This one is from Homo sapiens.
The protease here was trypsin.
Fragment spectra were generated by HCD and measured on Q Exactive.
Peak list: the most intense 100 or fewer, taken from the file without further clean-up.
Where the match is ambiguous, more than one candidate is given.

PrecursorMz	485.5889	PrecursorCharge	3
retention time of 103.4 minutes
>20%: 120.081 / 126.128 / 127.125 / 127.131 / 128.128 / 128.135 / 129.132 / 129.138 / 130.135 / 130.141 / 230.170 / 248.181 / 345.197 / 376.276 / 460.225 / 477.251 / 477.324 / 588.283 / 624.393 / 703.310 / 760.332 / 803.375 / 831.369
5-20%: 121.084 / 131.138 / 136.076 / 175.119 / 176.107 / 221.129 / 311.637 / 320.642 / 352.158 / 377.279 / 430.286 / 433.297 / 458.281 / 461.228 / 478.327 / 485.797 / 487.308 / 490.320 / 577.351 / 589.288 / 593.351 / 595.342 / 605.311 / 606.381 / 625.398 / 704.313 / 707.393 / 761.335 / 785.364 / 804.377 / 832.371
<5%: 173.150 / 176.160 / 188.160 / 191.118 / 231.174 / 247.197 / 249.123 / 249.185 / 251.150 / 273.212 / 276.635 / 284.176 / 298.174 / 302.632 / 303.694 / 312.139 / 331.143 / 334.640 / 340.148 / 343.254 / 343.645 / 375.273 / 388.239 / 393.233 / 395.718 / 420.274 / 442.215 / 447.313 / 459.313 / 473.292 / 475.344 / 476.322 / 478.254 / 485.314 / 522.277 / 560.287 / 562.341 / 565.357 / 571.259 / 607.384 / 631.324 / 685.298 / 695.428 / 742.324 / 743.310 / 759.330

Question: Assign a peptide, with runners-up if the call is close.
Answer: [TMT6plex]-DDQDGAFTK[TMT6plex] - very high

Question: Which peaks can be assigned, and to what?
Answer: imm. F (120.081) | imm. F iso1 (121.084) | tag reporter (126.128) | tag reporter (127.125) | tag reporter (127.131) | tag reporter (128.128) | tag reporter (128.135) | tag reporter (129.132) | tag reporter (129.138) | tag reporter (130.135) | tag reporter (130.141) | tag reporter (131.138) | internal FT-28 (221.129) | intact tag (230.170) | intact tag iso1 (231.174) | internal FT (249.123) | y3-18^2 (303.694) | b1 (345.197) | y1 (376.276) | y1 iso1 (377.279) | b2-18 (442.215) | y2-18 (459.313) | b2 (460.225) | b2 iso1 (461.228) | y2 (477.324) | y2 iso1 (478.327) | a3 (560.287) | b3-17 (571.259) | b3 (588.283) | b3 iso1 (589.288) | y3-18 (606.381) | y3-18 iso1 (607.384) | y3 (624.393) | y3 iso1 (625.398) | b4-18 (685.298) | y4 (695.428) | b4 (703.310) | b4 iso1 (704.313) | b5-18 (742.324) | b5-17 (743.310) | b5 (760.332) | b5 iso1 (761.335) | a6 (803.375) | a6 iso1 (804.377) | b6 (831.369) | b6 iso1 (832.371)

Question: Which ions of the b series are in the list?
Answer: b1, b2, b3, b4, b5 and b6.

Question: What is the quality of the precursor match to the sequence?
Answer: The m/z should be 485.5891 in theory, so the error is -0.4 ppm.